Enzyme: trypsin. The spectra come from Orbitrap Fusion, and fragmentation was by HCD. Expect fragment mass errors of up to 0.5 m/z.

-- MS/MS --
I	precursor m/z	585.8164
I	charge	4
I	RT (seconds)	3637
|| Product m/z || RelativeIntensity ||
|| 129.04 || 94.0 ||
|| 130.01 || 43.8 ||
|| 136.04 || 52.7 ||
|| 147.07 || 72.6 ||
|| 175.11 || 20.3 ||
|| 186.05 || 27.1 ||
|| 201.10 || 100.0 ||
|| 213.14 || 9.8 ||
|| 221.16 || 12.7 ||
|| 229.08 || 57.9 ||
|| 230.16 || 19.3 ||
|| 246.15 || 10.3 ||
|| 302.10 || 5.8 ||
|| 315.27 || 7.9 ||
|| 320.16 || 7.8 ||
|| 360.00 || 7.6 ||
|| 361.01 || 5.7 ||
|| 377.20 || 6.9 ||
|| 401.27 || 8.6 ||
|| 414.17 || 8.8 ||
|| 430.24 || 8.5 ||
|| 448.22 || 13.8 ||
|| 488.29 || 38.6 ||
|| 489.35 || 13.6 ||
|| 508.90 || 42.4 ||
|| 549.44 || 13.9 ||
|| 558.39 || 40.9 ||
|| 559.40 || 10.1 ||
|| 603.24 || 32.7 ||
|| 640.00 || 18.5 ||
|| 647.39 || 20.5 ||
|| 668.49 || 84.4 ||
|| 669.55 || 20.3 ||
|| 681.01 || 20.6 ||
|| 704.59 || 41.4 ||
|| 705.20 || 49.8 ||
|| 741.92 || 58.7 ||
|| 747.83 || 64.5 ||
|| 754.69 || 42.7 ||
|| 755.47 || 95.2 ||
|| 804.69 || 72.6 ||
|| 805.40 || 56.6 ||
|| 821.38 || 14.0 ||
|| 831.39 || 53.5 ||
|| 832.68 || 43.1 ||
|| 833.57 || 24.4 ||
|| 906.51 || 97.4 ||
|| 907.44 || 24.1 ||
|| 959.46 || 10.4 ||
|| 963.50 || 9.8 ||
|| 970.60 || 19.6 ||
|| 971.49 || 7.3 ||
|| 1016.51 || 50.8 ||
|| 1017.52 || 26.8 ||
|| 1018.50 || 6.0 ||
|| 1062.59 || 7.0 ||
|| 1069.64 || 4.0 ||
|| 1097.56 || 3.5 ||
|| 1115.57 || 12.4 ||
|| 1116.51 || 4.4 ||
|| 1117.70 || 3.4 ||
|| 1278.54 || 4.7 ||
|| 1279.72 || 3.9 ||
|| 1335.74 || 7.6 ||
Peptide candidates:
  VEATKFTEVGYVGKEVDSIIR (near certain, 99%)
Modifications: none | Chemical formula: C105H170N26O34 | Precursor error: -0.3 ppm | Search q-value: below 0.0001 | Stretches of unproven order: T4-F6, T7-V9, E15-V16
Identified fragments:
m/z 136.04: immonium Y
m/z 175.11: y1
m/z 201.10: a2
m/z 229.08: b2
m/z 302.10: y5++
m/z 401.27: y3
m/z 488.29: y4
m/z 489.35: y4 isotope
m/z 508.90: y9++
m/z 549.44: y10-H2O++
m/z 558.39: y10++
m/z 603.24: y5
m/z 640.00: y11++
m/z 647.39: y17+++ or b18+++
m/z 668.49: y12++
m/z 681.01: y18+++
m/z 747.83: y20+++
m/z 755.47: b14++
m/z 831.39: y7
m/z 832.68: y15++
m/z 906.51: y16++ or b8
m/z 959.46: y8
m/z 970.60: y17++ or b18++
m/z 1016.51: y9
m/z 1017.52: y9 isotope
m/z 1062.59: b10
m/z 1097.56: y10-H2O
m/z 1115.57: y10
m/z 1116.51: y10 isotope
m/z 1278.54: y11
m/z 1279.72: y11 isotope
m/z 1335.74: y12